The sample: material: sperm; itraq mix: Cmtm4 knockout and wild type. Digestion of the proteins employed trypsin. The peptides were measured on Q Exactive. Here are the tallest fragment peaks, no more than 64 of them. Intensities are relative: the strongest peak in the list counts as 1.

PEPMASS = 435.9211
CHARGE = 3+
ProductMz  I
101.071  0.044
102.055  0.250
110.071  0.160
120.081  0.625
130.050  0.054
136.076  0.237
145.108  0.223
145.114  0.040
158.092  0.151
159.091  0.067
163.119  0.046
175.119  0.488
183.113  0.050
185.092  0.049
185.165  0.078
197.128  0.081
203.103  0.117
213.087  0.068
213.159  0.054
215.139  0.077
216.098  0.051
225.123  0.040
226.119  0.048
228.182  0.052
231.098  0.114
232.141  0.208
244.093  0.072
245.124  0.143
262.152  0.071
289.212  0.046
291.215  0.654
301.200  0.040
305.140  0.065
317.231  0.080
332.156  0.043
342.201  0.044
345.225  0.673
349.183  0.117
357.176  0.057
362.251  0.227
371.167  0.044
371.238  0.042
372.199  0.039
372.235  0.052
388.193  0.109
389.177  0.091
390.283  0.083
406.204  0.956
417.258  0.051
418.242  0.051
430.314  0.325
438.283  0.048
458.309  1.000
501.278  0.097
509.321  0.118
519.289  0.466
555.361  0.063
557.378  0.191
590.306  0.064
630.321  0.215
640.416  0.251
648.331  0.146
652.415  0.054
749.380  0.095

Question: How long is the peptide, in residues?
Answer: Number of residues: 11.

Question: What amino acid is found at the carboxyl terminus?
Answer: Arginine, written R.

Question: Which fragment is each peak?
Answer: 175.119 (y1) | 262.152 (y2) | 349.183 (y3) | 406.204 (y4) | 519.289 (y5) | 648.331 (y6) | 749.380 (y7) | 232.141 (b1) | 345.225 (b2) | 458.309 (b3) | 557.378 (b4) | 158.092 (y1-NH3) | 245.124 (y2-NH3) | 332.156 (y3-NH3) | 388.193 (y4-H2O) | 389.177 (y4-NH3) | 501.278 (y5-H2O) | 630.321 (y6-H2O) | 640.416 (b5-H2O) | 317.231 (a2) | 430.314 (a3) | 185.165 (LV-CO internal) | 203.103 (TE-CO internal) | 213.087 (TE-H2O internal) | 213.159 (LV internal) | 231.098 (TE internal) | 102.055 (imm E) | 145.108 (cleaved tag)

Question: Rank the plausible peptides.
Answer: [+144.1021]-SLLVTELGSSR 0.99

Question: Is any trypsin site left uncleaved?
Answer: No site was missed.

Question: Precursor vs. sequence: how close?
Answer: Theory gives m/z 435.9213; the error is then -0.5 ppm.